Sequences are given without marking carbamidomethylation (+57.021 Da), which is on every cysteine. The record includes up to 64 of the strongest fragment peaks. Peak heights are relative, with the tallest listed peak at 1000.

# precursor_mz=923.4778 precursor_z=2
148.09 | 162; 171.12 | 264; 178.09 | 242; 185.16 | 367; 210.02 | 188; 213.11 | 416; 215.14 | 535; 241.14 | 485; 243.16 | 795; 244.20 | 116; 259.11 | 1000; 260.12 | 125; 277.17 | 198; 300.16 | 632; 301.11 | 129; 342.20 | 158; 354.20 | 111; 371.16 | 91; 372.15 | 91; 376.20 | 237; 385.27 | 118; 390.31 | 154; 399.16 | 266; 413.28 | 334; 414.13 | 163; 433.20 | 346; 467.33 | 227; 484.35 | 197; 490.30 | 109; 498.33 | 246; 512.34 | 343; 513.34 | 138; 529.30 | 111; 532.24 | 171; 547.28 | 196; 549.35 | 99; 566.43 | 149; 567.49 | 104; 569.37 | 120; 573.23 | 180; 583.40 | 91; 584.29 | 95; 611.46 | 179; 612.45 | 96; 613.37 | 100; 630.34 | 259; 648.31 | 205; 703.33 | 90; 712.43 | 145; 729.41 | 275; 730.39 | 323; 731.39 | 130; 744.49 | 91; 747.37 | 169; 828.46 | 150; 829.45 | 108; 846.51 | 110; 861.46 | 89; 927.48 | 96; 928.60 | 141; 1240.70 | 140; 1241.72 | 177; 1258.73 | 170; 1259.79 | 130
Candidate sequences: {"LGELVVGPYDNTVVLEE": 0.99}
PTMs: none
Formula: C83H132N18O29
Precursor mass error: +0.2 ppm
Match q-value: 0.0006
Measured neutral mass: 1844.941 Da
Interpreted peaks:
- 148.09: y1
- 277.17: y2
- 390.31: y3
- 171.12: b2
- 300.16: b3
- 413.28: b4
- 512.34: b5
- 611.46: b6
- 928.60: b9
- 1258.73: b12
- 259.11: y2-H2O
- 747.37: b8-H2O
- 1240.70: b12-H2O
- 1241.72: b12-NH3
- 385.27: a4
- 484.35: a5
- 583.40: a6
- 513.34: b5+i
- 612.45: b6+i
- 1259.79: b12+i

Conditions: Digested with trypsin. Dissociation method: HCD. Fragment m/z values are accurate only to about 0.5.